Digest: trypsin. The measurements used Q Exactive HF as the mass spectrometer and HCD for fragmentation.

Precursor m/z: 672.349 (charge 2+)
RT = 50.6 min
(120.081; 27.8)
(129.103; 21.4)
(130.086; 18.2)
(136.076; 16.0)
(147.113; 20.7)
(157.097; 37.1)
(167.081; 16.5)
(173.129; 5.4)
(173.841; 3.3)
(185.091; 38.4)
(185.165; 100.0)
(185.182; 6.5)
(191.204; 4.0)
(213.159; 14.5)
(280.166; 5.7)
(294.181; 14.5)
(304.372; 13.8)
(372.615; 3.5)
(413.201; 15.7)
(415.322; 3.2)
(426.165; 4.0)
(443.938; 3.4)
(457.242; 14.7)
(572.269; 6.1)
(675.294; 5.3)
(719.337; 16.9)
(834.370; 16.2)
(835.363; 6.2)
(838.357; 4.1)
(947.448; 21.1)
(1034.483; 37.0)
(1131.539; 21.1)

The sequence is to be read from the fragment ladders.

From precursor m/z 672.349 and charge 2+, the neutral mass comes to 1342.683 Da.

y series read C-terminus first; origin at water plus a proton (19.018):
y1 147.113: +128.095 = K
y2 294.181: +147.068 = F
y3 457.242: +163.061 = Y
y4 572.269: +115.027 = D
y5 719.337: +147.068 = F
y6 834.370: +115.033 = D
y7 947.448: +113.078 = L/I
y8 1034.483: +87.035 = S
y9 1131.539: +97.056 = P
The last y ion falls 212.15 short of MH+, which corresponds to tentatively L/I + V, order unknown

These steps get as far as [212.15 Da]PSLDFDYFK, leaving the gaps open. Any L could be I.

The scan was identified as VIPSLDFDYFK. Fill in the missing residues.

212.15 = VI (calculated 212.152)
The peptide's calculated mass is 1342.681 Da.

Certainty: 0.99
Fragment matches:
120.081 F immonium
129.103 y(1)-H2O
130.086 y(1)-NH3
136.076 Y immonium
147.113 y(1)
157.097 PS-CO internal
167.081 PS-H2O internal
185.091 PS internal
185.165 a(2)
213.159 b(2)
294.181 y(2)
413.201 PSLD internal
426.165 FDY internal
457.242 y(3)
572.269 y(4)
675.294 PSLDFD internal
719.337 y(5)
834.370 y(6)
947.448 y(7)
1034.483 y(8)
1131.539 y(9)